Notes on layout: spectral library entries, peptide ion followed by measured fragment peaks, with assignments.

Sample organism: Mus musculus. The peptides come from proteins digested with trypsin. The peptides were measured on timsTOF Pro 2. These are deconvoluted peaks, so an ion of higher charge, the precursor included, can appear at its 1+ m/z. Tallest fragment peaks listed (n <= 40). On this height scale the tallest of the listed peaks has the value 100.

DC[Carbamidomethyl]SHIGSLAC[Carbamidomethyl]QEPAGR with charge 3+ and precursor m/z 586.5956
289.095	7	int C[Carbamidomethyl]Q
303.172	4	?
400.229	100	y4
418.137	7	int C[Carbamidomethyl]QE
421.694	4	?
436.188	4	y8-NH3++
529.271	57	y5
551.227	6	b10++
560.743	4	?
613.238	14	b5
639.319	4	y6-H2O
640.303	11	y6-NH3
657.330	55	y6
739.285	5	b7-H2O
757.293	18	b7
800.333	18	y7-NH3
817.360	59	y7
843.384	9	?
852.365	14	b8-H2O
870.376	35	b8
913.418	6	a9
923.397	4	b9-H2O
941.412	74	b9
958.437	6	?
1010.436	10	?
1073.445	9	a10
1101.453	5	b10
1118.473	11	?
1139.494	7	?
1201.506	3	a11
1212.475	5	b11-NH3
1229.501	18	b11
1339.520	11	?
1358.548	36	b12
1361.733	4	?
1482.707	5	y14
1498.453	8	?
1739.745	5	?
1749.895	6	?
1760.795	5	?
Estimated probability: 99%